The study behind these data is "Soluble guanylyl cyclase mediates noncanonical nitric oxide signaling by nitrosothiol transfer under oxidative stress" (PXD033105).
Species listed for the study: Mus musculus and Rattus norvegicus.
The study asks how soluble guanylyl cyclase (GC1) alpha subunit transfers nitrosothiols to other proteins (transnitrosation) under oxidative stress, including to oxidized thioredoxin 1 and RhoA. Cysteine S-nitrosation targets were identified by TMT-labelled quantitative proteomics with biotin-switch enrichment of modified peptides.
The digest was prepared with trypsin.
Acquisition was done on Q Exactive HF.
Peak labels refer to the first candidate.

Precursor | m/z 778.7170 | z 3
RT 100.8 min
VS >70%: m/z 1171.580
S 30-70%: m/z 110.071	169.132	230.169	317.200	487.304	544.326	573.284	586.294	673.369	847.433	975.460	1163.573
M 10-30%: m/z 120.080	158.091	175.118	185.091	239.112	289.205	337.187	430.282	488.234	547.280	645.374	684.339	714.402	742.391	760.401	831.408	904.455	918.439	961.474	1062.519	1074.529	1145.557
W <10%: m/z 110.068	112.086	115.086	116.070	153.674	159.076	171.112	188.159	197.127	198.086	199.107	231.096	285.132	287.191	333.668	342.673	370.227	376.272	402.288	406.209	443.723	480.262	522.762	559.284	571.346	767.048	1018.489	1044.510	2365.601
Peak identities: 175.12 -> y1 +R, 547.28 -> y5, 684.34 -> y6 +H, 342.67 -> y6^2, 831.41 -> y7 +F, 918.44 -> y8 +S, 975.46 -> y9 +G, 488.23 -> y9^2, 1074.53 -> y10 +V, 1171.58 -> y11 +P, 586.29 -> y11^2, 317.20 -> b1 +[TMT6plex]-S, 430.28 -> b2 +L, 487.30 -> b3 +G, 544.33 -> b4 +G, 673.37 -> b5 +E, 760.40 -> b6 +S, 847.43 -> b7 +S, 904.46 -> b8 +G, 961.47 -> b9 +G, 1062.52 -> b10 +T, 1163.57 -> b11 +T, 158.09 -> y1-NH3, 333.67 -> y6-H2O^2, 742.39 -> b6-H2O, 1044.51 -> b10-H2O, 1145.56 -> b11-H2O, 289.21 -> a1, 402.29 -> a2, 645.37 -> a5, 159.08 -> internal GT, 169.13 -> internal PV-CO, 171.11 -> internal LG, 197.13 -> internal PV, 199.11 -> internal TP, 231.10 -> internal TE, 239.11 -> internal HT, 285.13 -> internal FH, 110.07 -> imm(H), 112.09 -> imm(R-NH3), 120.08 -> imm(F), 230.17 -> cleaved tag
Peptide call: [TMT6plex]-SLGGESSGGTTPVGSFHTEAAR
Estimated confidence: 0.99
Chemical formula: C95[13C]4H157N28[15N]O36
Calculated mass: 2333.1451 Da
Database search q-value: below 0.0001